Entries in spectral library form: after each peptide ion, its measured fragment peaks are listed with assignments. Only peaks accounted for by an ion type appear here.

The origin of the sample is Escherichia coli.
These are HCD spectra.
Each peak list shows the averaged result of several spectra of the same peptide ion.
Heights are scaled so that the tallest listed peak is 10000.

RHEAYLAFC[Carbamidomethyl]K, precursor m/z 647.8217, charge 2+
BEGIN PEAKS
1. 102.055=2803 = immonium E
2. 110.071=9922 = immonium H
3. 120.081=7671 = immonium F
4. 129.102=7788 = y1-H2O
5. 130.086=4868 = y1-NH3
6. 133.043=5103 = immonium C(cam)
7. 136.075=2510 = immonium Y
8. 147.113=7324 = y1
9. 289.132=2212 = y2-H2O
10. 307.143=10000 = y2
11. 385.700=3108 = b6(2+)
12. 421.218=2224 = b7(2+)
13. 454.211=2795 = y3
14. 657.308=3247 = b5
15. 742.396=2168 = a6
16. 770.393=3967 = b6
17. 813.435=3157 = a7
18. 841.431=8354 = b7
19. 960.503=5898 = a8
20. 988.496=5908 = b8
END PEAKS
Chance of being right: 99%

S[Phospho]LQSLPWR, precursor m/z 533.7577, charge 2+
BEGIN PEAKS
1. 84.045=1373 = immonium Q-NH3
2. 86.097=10000 = immonium L/I
3. 101.071=1840 = immonium Q
4. 173.128=1571 = int SL-CO
5. 175.119=2466 = y1
6. 183.113=1641 = b2-H3PO4
7. 201.123=1003 = int SL
8. 311.171=4492 = b3-H3PO4
9. 384.711=1120 = y6-H2O(2+)
10. 441.222=1081 = y3-NH3
11. 458.250=4563 = y3
12. 484.768=958 = p-H3PO4(2+)
13. 571.334=1321 = y4
14. 658.366=6929 = y5
15. 769.400=877 = y6-NH3
16. 786.421=1766 = y6
END PEAKS
Chance of being right: 99%